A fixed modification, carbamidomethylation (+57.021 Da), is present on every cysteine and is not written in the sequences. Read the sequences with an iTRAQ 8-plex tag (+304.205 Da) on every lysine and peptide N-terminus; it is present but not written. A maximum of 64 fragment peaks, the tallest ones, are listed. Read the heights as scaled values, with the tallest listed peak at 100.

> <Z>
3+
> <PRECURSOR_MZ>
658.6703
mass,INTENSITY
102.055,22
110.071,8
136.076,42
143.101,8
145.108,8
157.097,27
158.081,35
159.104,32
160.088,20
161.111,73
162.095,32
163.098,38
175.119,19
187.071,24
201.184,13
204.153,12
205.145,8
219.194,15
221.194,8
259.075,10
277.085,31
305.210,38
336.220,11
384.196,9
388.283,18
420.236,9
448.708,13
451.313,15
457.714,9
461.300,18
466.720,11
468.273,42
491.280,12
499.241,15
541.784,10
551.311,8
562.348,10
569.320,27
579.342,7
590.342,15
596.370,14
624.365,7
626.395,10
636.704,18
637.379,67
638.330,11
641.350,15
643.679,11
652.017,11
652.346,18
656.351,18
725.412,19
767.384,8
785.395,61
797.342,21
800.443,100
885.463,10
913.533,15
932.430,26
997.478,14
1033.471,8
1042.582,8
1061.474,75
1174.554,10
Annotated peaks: 637.379 y3, 800.443 y4, 913.533 y5, 468.273 b1, 569.320 b2, 656.351 b3, 785.395 b4, 932.430 b5, 1061.474 b6, 1174.554 b7, 885.463 b9^2, 187.071 y2-H2O, 551.311 b2-H2O, 767.384 b4-H2O, 997.478 b6-CH4SO, 1033.471 a6, 725.412 internal YKE, 102.055 imm E, 136.076 imm Y, 305.210 tag ion
Sequence: YTSEM[Oxidation]EIYKEG
Chance of being right: 99%
Runners-up: none
Modifications: oxidation on M5
Elemental formula: C73[13C]14H136N18[15N]2O29S
Precursor mass error: -1.1 ppm
Backbone bonds with an ion: 9 of 10
Protein: HMG box domain-containing protein (PTTT1_LOCUS4182, A0A8J9TDQ7)
Position in protein: 119-129
Precursor neutral mass: 1972.989 Da

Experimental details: Source organism: Phaeodactylum tricornutum. Trypsin digestion, iTRAQ 8-plex labelling, fractionation, IMAC phosphopeptide enrichment for phospho runs, LC-MS/MS on LTQ Orbitrap Velos or Velos Pro. Conditions of this sample: material: cells. Proteins were cut into peptides with trypsin. Which instrument? LTQ Orbitrap Velos.